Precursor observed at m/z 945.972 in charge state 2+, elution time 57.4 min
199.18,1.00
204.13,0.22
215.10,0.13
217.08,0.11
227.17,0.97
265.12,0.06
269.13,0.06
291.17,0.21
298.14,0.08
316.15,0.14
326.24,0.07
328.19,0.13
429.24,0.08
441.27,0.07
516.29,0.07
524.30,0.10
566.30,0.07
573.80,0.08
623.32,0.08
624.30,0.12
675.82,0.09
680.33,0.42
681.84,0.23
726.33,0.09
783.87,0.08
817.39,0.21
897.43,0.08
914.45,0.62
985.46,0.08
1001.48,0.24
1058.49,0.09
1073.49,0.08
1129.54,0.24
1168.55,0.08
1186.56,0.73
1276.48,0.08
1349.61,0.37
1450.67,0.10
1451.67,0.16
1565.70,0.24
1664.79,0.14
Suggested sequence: IIVDTYGGASPHGGGAFSGK, 99%
Modifications: none | Chemical formula: C84H127N23O27 | Calculated monoisotopic mass: 1889.9272 Da | Matched intensity: 86% | Bonds covered: 14 of 19 | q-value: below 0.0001 | Protein match: S-adenosylmethionine synthase (metK, Q1LS34) | Species: Cupriavidus metallidurans
Ions assigned:
199.18: a2
204.13: y2
215.10: VD internal
217.08: DT internal
227.17: b2
265.12: TY internal
291.17: y3
298.14: VDT-H2O internal
316.15: VDT internal
326.24: b3
328.19: IVD internal
429.24: IVDT internal
441.27: b4
524.30: b5-H2O
566.30: y6
623.32: y7
680.33: y8
817.39: y9
897.43: y10-NH3
914.45: y10
1001.48: y11
1129.54: y13
1168.55: y14-H2O
1186.56: y14
1349.61: y15
1450.67: y16
1451.67: y16 M+1
1565.70: y17
1664.79: y18

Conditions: Organism(s): Cupriavidus metallidurans CH34. Recorded for this sample: medium: Tris-buffered mineral salt medium with sodium gluconate. Protein digestion was performed with trypsin. The fragmentation method was HCD, and the measurements were made on Orbitrap Exploris 480.